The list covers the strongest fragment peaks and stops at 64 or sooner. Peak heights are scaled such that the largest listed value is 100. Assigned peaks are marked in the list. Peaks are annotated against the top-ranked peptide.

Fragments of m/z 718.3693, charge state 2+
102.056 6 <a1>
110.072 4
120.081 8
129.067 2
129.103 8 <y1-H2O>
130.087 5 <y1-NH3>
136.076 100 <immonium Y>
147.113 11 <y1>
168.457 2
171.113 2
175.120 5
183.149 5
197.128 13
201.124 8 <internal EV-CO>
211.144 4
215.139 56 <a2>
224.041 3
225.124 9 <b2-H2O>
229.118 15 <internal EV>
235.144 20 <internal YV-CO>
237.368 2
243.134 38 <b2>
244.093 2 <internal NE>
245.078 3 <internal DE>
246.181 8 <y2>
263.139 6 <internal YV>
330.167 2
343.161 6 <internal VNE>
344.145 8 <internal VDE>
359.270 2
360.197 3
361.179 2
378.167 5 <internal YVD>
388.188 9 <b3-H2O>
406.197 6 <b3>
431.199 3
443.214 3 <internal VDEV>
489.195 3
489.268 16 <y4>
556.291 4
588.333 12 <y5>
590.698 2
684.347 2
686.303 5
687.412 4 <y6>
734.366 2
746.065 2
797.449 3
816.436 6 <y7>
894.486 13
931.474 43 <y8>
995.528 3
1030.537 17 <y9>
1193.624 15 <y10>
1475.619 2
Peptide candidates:
  ELYVDEVVNEVK (confidence 99%)
Elemental formula: C64H102N14O23; Calculated mass: 1434.7242 Da; Intensity explained: 81%; Backbone bonds with an ion: 9 of 11; Source protein: GTP pyrophosphokinase (relA, O54408); Protein's organism: Bacillus subtilis; Measured neutral mass: 1434.724 Da

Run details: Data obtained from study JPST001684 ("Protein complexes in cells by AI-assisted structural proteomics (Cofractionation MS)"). Origin (species): Bacillus subtilis subsp. subtilis str. 168. Sample conditions: strain: 168. For digestion, trypsin was used. Source instrument: Q Exactive.